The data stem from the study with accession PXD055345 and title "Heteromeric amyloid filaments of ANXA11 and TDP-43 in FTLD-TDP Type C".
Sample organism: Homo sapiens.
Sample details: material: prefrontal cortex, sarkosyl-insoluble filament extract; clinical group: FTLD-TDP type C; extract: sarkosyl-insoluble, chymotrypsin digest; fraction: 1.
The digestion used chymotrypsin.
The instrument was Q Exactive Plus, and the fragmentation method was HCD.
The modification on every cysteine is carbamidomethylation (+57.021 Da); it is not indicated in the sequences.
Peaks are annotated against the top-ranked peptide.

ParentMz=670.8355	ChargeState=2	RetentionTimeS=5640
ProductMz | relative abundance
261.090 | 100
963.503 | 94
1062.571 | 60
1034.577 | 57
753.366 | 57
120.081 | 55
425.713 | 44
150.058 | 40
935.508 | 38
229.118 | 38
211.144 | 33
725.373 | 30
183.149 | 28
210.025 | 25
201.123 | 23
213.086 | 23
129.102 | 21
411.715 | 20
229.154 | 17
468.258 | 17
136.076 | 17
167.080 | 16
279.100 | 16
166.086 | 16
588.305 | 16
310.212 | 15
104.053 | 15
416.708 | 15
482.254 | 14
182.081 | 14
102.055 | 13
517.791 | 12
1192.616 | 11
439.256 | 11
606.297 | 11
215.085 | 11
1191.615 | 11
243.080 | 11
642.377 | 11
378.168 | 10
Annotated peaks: 150.058 -> y_1 +M | 279.100 -> y_2 +E | 378.168 -> y_3 +V | 588.305 -> y_5 +PL | 606.297 -> b_5 | 753.366 -> b_6 +F | 425.713 -> b_7++ +P | 963.503 -> b_8 +L | 482.254 -> b_8++ | 1062.571 -> b_9 +V | 1191.615 -> b_10 +E | 261.090 -> y_2-H2O | 416.708 -> b_7-H2O++ | 725.373 -> a_6 | 935.508 -> a_8 | 1034.577 -> a_9 | 183.149 -> int. PL-CO | 201.123 -> int. VE-CO | 211.144 -> int. PL | 229.118 -> int. VE | 310.212 -> int. PLV | 439.256 -> int. PLVE | 102.055 -> imm(E) | 104.053 -> imm(M) | 120.081 -> imm(F) | 1192.616 -> b_10 iso1
Call: SFRQSFPLVEM [confident, 99%]
Precursor mass error: -2.2 ppm | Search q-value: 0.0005 | Source protein: IQ motif and SEC7 domain-containing protein 2 (IQSEC2, Q5JU85) | Location: 1020-1030 | Precursor neutral mass: 1339.656 Da